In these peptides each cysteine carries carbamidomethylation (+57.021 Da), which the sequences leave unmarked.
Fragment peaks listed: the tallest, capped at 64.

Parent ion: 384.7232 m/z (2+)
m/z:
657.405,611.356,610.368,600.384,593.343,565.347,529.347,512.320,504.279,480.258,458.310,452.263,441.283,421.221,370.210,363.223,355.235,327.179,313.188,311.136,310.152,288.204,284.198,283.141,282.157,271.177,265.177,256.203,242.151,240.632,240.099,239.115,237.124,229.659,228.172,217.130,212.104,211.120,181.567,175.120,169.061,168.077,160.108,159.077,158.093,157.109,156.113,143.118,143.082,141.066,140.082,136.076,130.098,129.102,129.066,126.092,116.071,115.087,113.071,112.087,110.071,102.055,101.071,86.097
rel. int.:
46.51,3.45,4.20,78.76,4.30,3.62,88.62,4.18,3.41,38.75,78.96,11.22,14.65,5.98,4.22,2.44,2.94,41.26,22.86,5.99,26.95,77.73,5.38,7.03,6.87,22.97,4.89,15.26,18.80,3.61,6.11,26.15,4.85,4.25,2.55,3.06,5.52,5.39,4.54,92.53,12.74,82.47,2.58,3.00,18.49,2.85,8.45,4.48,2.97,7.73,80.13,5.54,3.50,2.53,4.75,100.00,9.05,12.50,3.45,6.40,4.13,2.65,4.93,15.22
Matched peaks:
m/z 126.092: imm(K(ac)-NH3)
m/z 175.120: y1
m/z 529.347: y4
m/z 458.310: y3
m/z 600.384: y5
m/z 288.204: y2
m/z 657.405: y6
m/z 271.177: y2-NH3
m/z 313.188: AAK[Acetyl] internal
m/z 242.151: AK[Acetyl] internal
m/z 158.093: y1-NH3
m/z 256.203: K[Acetyl]L-CO internal
m/z 86.097: imm(L/I)
m/z 441.283: y3-NH3
m/z 169.061: b2
m/z 115.087: AA-CO internal
m/z 141.066: a2
m/z 283.141: a4
m/z 112.087: imm(R-NH3)
m/z 240.099: b3
m/z 311.136: b4
m/z 212.104: a3
m/z 284.198: K[Acetyl]L internal
m/z 101.071: imm(Q)
m/z 265.177: y4 2+
m/z 129.066: GA internal
m/z 143.118: imm(K(ac))
m/z 370.210: GAAK[Acetyl] internal
m/z 512.320: y4-NH3
m/z 143.082: AA internal
m/z 355.235: AK[Acetyl]L internal
m/z 157.109: y1-H2O
Top hit: [Gln->pyro-Glu]-QGAAK[Acetyl]LR
Probability: 0.99
Also possible: -
Modified residues: cyclisation to pyroglutamate on the N-terminus and acetylation on K5
Theoretical neutral mass: 767.4290 Da
Backbone bonds with an ion: 6 of 6
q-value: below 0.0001
From protein: Large ribosomal subunit protein uL2B (RPL2B, P0CX46)
Protein's organism: Saccharomyces cerevisiae
Precursor neutral mass: 767.432 Da
Residues the ladder does not order: none

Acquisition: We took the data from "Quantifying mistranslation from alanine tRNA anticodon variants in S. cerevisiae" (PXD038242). Sample source (organism): Saccharomyces cerevisiae. Sample conditions: material: cells; medium: medium lacking leucine and uracil. The protein sample was treated with trypsin for digestion. Spectra were recorded on Orbitrap Eclipse using HCD fragmentation.